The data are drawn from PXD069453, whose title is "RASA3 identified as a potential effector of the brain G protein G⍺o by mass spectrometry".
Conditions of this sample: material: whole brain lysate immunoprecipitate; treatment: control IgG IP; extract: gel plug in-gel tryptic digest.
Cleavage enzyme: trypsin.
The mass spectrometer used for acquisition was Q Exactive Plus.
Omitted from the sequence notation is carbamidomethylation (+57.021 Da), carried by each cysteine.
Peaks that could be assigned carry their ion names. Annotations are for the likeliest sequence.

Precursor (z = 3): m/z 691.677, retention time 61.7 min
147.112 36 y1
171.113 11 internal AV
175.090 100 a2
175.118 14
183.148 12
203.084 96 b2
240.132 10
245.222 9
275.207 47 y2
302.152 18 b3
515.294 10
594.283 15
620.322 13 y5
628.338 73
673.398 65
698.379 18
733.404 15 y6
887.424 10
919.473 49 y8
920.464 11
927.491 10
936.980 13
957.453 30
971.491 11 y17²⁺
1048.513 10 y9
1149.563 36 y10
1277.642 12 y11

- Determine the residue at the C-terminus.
  The residue is lysine (K).

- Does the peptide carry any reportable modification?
  None.

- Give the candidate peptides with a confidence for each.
  MAVEDHLKTEGELSEEKK [very high]